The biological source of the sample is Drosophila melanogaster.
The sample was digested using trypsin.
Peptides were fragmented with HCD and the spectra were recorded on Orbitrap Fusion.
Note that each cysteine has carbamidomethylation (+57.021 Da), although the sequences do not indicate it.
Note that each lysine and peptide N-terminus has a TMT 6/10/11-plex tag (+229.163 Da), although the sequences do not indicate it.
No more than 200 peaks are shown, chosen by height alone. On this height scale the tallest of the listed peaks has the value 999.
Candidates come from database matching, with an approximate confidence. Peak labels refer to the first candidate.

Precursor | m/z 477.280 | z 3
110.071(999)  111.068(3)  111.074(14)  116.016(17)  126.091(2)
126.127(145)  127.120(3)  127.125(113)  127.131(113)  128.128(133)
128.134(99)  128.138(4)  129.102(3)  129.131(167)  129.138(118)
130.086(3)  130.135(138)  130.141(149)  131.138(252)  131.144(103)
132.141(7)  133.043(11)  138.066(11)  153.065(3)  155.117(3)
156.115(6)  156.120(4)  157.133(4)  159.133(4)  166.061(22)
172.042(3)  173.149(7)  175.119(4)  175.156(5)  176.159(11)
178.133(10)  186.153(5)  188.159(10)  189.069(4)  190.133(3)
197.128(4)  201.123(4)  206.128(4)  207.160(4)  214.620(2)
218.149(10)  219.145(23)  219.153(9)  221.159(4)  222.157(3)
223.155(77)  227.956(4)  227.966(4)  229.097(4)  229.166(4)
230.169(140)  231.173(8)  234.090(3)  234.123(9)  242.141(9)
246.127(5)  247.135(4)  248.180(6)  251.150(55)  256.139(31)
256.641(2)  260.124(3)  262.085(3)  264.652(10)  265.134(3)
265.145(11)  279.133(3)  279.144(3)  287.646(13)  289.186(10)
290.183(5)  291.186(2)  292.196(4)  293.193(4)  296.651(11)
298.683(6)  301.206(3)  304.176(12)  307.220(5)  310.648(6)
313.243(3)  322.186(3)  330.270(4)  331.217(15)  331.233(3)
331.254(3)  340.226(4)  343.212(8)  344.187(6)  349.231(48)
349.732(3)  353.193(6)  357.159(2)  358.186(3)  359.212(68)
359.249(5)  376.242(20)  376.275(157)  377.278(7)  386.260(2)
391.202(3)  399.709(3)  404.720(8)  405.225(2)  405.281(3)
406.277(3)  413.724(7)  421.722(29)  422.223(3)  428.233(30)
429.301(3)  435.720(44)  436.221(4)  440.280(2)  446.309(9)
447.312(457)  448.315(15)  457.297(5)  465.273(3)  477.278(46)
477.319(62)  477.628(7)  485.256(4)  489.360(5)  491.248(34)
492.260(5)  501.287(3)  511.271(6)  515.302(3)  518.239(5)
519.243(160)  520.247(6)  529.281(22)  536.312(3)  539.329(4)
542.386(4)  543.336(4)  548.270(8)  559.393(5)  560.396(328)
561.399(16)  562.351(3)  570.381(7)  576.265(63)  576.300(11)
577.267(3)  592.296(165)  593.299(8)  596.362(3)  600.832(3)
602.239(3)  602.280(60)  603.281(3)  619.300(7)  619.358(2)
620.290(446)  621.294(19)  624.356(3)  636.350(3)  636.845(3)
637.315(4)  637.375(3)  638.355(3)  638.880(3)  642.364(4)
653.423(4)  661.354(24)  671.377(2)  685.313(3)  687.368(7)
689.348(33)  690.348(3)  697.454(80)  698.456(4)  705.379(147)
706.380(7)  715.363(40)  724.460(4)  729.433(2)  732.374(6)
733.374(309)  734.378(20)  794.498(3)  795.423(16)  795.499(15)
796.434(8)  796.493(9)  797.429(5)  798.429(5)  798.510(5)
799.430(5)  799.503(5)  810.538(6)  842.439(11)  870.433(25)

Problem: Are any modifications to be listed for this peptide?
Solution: No reportable modification.

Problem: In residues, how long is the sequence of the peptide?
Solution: 8 residues in total.

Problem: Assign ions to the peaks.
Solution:
ion	m/z
y1	376.275
y2	447.312
y3	560.396
y4	697.454
y4²⁺	349.231
y5	810.538
y7²⁺	536.312
b1	359.212
b2	519.243
b3	620.290
b4	733.374
b5	870.433
b5²⁺	435.720
b6²⁺	492.260
y1-NH3	359.249
y2-H2O	429.301
y3-H2O	542.386
b3-H2O	602.280
b4-H2O	715.363
a1	331.217
a2	491.248
a3	592.296
a4	705.379
a5	842.439
prec³⁺	477.278
internal IH-CO	223.155
internal CT-CO	234.090
internal IH	251.150
internal CT	262.085
internal HLA	322.186
immonium H	110.071
immonium C(cam)	133.043
cleaved tag	230.169
tag reporter	126.127
tag reporter	127.120
tag reporter	127.125
tag reporter	127.131
tag reporter	128.128
tag reporter	128.134
tag reporter	128.138
tag reporter	129.131
tag reporter	129.138
tag reporter	130.135
tag reporter	130.141
tag reporter	131.138
tag reporter	131.144
immonium H 13C	111.074
tag reporter 13C	132.141
cleaved tag 13C	231.173
y4²⁺ 13C	349.732
y1 13C	377.278
b5²⁺ 13C	436.221
y2 13C	448.315
b2 13C	520.247
y3 13C	561.399
a3 13C	593.299
b3-H2O 13C	603.281
b3 13C	621.294
y4 13C	698.456
a4 13C	706.380
b4 13C	734.378

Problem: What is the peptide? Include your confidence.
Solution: ECTIHLAK (99%)

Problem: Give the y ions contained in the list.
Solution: y1, y2, y3, y4, y5 and y7.

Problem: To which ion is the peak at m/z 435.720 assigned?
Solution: That's b5²⁺ at m/z 435.720, in other words the first 5 residues (ECTIH), charge 2+.

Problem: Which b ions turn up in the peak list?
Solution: b1, b2, b3, b4, b5 and b6.